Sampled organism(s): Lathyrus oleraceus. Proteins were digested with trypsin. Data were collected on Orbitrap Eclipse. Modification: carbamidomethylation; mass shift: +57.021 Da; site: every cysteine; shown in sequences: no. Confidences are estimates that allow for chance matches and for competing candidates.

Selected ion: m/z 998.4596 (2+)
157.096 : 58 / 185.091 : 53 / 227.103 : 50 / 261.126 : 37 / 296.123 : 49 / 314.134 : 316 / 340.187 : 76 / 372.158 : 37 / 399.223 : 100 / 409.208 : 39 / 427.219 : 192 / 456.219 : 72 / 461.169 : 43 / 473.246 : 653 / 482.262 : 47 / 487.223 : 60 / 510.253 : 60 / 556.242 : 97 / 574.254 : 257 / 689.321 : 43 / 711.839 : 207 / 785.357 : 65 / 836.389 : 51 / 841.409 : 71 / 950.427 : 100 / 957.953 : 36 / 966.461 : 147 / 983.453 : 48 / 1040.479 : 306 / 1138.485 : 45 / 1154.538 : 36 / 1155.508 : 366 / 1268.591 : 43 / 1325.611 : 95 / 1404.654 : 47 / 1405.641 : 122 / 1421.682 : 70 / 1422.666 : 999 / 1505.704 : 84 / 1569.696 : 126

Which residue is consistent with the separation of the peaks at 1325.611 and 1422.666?
The gap equals 97.055 and corresponds to proline (P), which has a residue mass of 97.053.

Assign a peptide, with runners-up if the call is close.
SPEIM[Oxidation]PGIN[Deamidated]GFFTDPSRN [high, 99%]

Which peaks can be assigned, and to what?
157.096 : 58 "a2" / 185.091 : 53 "b2" / 227.103 : 50 "int(PE)" / 261.126 : 37 "int(IM[Oxidation])" / 296.123 : 49 "b3-H2O" / 314.134 : 316 "b3" / 340.187 : 76 "int(PEI)" / 372.158 : 37 "none" / 399.223 : 100 "a4" / 409.208 : 39 "b4-H2O" / 427.219 : 192 "b4" / 456.219 : 72 "y4-NH3" / 461.169 : 43 "none" / 473.246 : 653 "y4" / 482.262 : 47 "none" / 487.223 : 60 "int(PEIM[Oxidation])" / 510.253 : 60 "b5-CH4SO" / 556.242 : 97 "b5-H2O" / 574.254 : 257 "b5" / 689.321 : 43 "y6" / 711.839 : 207 "y13²⁺" / 785.357 : 65 "y14²⁺" / 836.389 : 51 "y7" / 841.409 : 71 "b8" / 950.427 : 100 "none" / 957.953 : 36 "none" / 966.461 : 147 "precursor-CH4SO²⁺" / 983.453 : 48 "y8" / 1040.479 : 306 "y9" / 1138.485 : 45 "y10-NH3" / 1154.538 : 36 "none" / 1155.508 : 366 "y10" / 1268.591 : 43 "y11" / 1325.611 : 95 "y12" / 1404.654 : 47 "y13-H2O" / 1405.641 : 122 "y13-NH3" / 1421.682 : 70 "none" / 1422.666 : 999 "y13" / 1505.704 : 84 "y14-CH4SO" / 1569.696 : 126 "y14"

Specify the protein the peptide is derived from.
NADH-ubiquinone reductase complex 1 MLRQ subunit (KIW84_053313, A0A9D4WUG1, Pisum sativum), residues 72 to 89.